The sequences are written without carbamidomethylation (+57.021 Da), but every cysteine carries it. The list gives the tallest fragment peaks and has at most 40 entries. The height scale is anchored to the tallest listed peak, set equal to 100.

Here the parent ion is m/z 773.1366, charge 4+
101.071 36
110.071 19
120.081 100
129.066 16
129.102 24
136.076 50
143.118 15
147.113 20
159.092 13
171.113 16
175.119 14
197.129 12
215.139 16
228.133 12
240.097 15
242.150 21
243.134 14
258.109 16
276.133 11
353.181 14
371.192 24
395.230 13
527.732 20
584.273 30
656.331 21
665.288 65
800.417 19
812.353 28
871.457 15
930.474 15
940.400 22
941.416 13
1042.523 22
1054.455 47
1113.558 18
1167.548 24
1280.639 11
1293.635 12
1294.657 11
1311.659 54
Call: RYDTEFQNLLEQLQPTAGNAYELFTK - 99%
Mods: none; Theoretical neutral mass: 3088.5142 Da; Precursor error: +1.0 ppm; Explained intensity: 84%; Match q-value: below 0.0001; Protein: Bcl-2 homologous antagonist/killer (Bak1, O08734); Species: Mus musculus; Measured neutral mass: 3088.517 Da; Order taken from the database: R1-E5, Q7-N8, E11-Q14, P15-T16, G18-N19, Y21-L23, F24-T25
Marked peaks:
101.071 imm(Q)
120.081 imm(F)
129.066 internal AG
129.102 y1-H2O
136.076 imm(Y)
147.113 y1
215.139 internal LE-CO
228.133 internal NL
240.097 internal EQ-H2O
242.150 internal QL
243.134 internal LE
258.109 internal EQ
276.133 internal FQ
353.181 internal LEQ-H2O
371.192 internal LEQ
395.230 y3
527.732 b8²⁺
584.273 b9²⁺
656.331 y12²⁺
665.288 b5
800.417 y6
812.353 b6
871.457 y7
1042.523 y9
1054.455 b8
1113.558 y10
1167.548 b9
1280.639 b10
1293.635 y12-H2O
1311.659 y12

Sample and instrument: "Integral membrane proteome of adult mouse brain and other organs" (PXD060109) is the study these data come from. Species sampled: Mus musculus. Sample conditions: genotype: wild type; material: lung; extract: integral membrane fraction (carbonate-extracted); time: adult. The peptides result from digestion with trypsin.